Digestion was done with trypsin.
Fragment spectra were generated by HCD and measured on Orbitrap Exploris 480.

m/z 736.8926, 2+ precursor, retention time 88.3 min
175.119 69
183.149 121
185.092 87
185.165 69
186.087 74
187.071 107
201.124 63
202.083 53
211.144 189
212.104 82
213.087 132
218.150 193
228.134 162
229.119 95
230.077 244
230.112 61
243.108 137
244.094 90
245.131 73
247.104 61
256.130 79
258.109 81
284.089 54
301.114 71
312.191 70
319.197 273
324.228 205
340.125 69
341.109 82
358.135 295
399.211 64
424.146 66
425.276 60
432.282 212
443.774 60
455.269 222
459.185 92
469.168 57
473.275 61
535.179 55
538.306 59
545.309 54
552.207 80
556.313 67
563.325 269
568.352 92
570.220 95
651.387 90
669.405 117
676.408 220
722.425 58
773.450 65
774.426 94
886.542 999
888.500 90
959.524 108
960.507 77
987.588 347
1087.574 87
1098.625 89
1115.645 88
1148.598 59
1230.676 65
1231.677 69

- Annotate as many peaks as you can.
  internal PI-28 183.15, internal AN 186.09, y2-17 201.12, internal ND-28 202.08, internal PI 211.14, internal QT-18 212.10, y2 218.15, internal ND 230.08, internal QT 230.11, b3 243.11, internal DQ 244.09, internal IM 245.13, internal AND 301.11, internal TPI 312.19, y3 319.20, internal PII 324.23, b4-18 340.13, b4-17 341.11, b4 358.14, internal TPII 425.28, y4 432.28, y8^2+ 443.77, internal PIIM 455.27, internal NDQT 459.19, b5-17 469.17, y5-18 545.31, y5 563.33, internal PIIML 568.35, b6-17 570.22, y6 676.41, y8 886.54, y9 987.59, y10-17 1098.63, y10 1115.65, y11 1230.68, y11 isotope 1231.68

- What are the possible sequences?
  GANDQTPIIMLTAK (99%)

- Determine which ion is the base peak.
  m/z: 886.542 | Ion: y8 | Description: the last 8 residues (PIIMLTAK), charge 1+

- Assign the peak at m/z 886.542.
  The peak at m/z 886.542 is assigned to y8, which represents the last 8 residues (PIIMLTAK), charge 1+.

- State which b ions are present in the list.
  b3 and b4.